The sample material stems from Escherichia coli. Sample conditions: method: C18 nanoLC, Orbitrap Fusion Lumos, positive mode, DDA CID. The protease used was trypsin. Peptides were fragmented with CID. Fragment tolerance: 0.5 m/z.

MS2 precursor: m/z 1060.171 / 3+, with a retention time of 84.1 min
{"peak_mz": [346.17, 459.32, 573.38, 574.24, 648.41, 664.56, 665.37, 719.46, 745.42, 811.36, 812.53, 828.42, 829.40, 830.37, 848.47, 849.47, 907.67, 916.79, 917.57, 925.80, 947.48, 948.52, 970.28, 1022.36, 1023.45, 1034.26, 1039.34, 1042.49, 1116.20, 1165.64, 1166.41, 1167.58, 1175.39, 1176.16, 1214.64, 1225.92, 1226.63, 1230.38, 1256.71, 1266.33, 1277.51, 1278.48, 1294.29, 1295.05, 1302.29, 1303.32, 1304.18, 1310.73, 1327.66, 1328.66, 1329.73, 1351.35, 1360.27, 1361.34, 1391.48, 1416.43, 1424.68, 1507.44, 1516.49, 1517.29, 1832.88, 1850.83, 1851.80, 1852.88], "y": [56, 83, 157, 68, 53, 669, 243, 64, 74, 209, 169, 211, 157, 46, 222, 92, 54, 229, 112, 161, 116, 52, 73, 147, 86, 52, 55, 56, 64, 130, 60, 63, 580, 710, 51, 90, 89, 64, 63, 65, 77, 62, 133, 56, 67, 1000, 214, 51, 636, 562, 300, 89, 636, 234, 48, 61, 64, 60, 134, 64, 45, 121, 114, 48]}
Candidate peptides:
#1 VFVINPGTPNAECGVSYCPPDAVEATDTALK: 0.90
Explained intensity: 56% | Bonds covered: 12 of 30 | Protein's organism: Escherichia coli | Observed mass: 3177.491 Da | Order not fixed by the main ion series: V1-V3, P6-G7, P9-C18, P19-A22, T26-T28, A29-L30
Peak assignments: 1303.32 = y26++, 1176.16 = y23++, 664.56 = y13++, 1327.66 = y13, 1360.27 = y27++, 1328.66 = y13 M+1, 848.47 = y8, 828.42 = b8, 811.36 = b8-NH3, 573.38 = b5, 1516.49 = b30++, 947.48 = y9, 849.47 = y8 M+1, 1226.63 = y24++, 459.32 = b4, 574.24 = b5 M+1, 1266.33 = b25++, 719.46 = y7, 1424.68 = b28++, 346.17 = b3, 648.41 = y6, 948.52 = y9 M+1, 1310.73 = y13-NH3